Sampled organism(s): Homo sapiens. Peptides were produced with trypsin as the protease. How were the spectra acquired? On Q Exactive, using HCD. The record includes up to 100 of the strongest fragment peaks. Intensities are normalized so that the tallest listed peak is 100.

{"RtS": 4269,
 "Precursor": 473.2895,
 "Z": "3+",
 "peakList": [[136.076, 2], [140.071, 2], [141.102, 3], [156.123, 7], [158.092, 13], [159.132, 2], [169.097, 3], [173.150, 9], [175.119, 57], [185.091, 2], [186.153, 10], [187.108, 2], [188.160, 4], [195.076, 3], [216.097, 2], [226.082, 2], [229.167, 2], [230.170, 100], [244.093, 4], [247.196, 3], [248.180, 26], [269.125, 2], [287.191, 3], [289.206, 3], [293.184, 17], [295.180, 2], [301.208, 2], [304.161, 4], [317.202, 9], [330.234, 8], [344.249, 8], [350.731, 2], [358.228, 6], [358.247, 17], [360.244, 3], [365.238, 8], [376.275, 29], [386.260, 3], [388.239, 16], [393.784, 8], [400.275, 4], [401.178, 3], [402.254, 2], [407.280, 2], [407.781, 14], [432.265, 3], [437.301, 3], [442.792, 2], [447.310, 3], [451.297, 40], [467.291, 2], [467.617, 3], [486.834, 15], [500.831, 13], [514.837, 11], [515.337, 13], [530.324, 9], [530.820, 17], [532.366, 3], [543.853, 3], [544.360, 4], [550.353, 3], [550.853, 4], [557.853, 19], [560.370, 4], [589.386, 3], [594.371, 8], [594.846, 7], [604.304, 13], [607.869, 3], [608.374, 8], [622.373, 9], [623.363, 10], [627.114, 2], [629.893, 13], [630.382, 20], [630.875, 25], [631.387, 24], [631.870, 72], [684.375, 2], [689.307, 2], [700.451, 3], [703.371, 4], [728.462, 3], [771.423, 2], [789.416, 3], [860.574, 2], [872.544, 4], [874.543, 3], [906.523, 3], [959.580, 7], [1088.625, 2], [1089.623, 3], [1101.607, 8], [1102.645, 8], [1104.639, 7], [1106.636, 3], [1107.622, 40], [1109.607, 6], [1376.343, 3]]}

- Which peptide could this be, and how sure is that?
  [+229.1629]-QK[+229.1629]VSVNER - 0.99

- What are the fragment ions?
  175.119 (y1), 304.161 (y2), 604.304 (y5), 703.371 (y6), 530.820 (y7(2+)), 358.228 (b1), 358.247 (b2(2+)), 407.781 (b3(2+)), 451.297 (b4(2+)), 500.831 (b5(2+)), 557.853 (b6(2+)), 622.373 (b7(2+)), 158.092 (y1-NH3), 401.178 (y3-NH3), 330.234 (a1), 467.617 (precursor-NH3(3+)), 230.170 (intact tag)